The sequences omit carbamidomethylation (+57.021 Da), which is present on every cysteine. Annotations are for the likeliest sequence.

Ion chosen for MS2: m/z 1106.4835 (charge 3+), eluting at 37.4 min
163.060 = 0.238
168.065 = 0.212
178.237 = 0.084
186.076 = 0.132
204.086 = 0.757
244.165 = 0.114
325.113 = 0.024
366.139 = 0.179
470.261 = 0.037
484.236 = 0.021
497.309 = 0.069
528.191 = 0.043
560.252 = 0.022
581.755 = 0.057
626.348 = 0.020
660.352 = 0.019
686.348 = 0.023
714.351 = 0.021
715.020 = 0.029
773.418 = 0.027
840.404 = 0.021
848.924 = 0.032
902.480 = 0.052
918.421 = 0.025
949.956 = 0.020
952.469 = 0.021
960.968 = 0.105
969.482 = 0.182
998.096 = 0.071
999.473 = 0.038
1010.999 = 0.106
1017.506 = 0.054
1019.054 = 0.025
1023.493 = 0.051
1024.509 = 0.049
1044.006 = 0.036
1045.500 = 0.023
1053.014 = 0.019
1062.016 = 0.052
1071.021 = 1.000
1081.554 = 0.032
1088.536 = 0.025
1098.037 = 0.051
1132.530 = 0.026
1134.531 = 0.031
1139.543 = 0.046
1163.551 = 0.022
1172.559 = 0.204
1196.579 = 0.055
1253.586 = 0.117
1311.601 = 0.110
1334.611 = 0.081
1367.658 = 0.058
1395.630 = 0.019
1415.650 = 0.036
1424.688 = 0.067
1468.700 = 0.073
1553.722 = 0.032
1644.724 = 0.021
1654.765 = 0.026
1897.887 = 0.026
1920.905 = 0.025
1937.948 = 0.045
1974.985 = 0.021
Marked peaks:
1071.021  Y1 2+
204.086  HexNAc
168.065  HexNAc-2H2O
1172.559  Y2 2+
969.482  Y0 2+
366.139  HexHexNAc
186.076  HexNAc-H2O
1253.586  Y3 2+
244.165  y2
1334.611  Y4 2+
1468.700  y13
497.309  y5
1367.658  y12
1024.509  y9
1139.543  y10
1937.948  Y0
528.191  Hex2HexNAc
470.261  b4
1415.650  Y5 2+
773.418  y7
714.351  Y1 3+
626.348  y6
Sequence: LEN[+1378.4757]LTLDDNHFEGPVPK at M+1 (confidence 90%)
Mods: an N-glycan of composition HexNAc2Hex6 on N3 | Monoisotopic mass: 3315.4287 Da | Explained intensity: 65% | Cleavages seen: 8 of 16 | Precursor neutral mass: 3316.429 Da (M+1 peak)

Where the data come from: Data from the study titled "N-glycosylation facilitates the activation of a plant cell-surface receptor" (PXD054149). The biological material was derived from Arabidopsis thaliana. Sample conditions: material: seedlings, MIK2-HA gel band; genotype: 35S::MIK2-HA overexpression; time: 2 weeks; medium: 1/2 MS plates; extract: anti-HA immunoprecipitation, in-gel trypsin digest. Proteins were subjected to digestion with trypsin. Run on Orbitrap Fusion Lumos, fragmented with HCD.